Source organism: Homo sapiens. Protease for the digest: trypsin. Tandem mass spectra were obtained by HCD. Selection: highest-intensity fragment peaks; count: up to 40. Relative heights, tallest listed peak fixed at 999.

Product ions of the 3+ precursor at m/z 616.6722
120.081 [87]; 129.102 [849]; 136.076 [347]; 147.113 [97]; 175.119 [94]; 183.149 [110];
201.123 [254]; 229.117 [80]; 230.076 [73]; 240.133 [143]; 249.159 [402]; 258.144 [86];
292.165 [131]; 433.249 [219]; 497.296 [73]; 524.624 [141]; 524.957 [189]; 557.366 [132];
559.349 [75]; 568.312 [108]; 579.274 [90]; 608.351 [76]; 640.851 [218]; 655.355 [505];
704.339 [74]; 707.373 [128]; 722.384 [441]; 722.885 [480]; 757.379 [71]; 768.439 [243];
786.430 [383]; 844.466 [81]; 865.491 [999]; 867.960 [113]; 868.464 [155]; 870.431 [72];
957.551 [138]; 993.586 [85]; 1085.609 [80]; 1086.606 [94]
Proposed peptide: LYKYGTEKPLGFYIR (high, 99%)
Modifications: none | Chemical formula: C90H134N20O22 | Explained intensity: 69% | From protein: Partitioning defective 6 homolog beta (PARD6B, Q9BYG5) | Order taken from the database: G5-E7, G11-I14
Peaks accounted for:
120.08 → imm. F
136.08 → imm. Y
175.12 → y_1
240.13 → int(EK-18)
249.16 → a_2
258.14 → int(EK)
292.17 → int(YK)
433.25 → y_7^2+
497.30 → y_8^2+
524.62 → y_13^3+
524.96 → y_13^3+ isotope
568.31 → b_4
640.85 → y_11^2+
655.36 → y_5
722.38 → y_12^2+
722.89 → y_12^2+ isotope
768.44 → y_6
786.43 → y_13^2+
865.49 → y_7
867.96 → y_14^2+
868.46 → y_14^2+ isotope
993.59 → y_8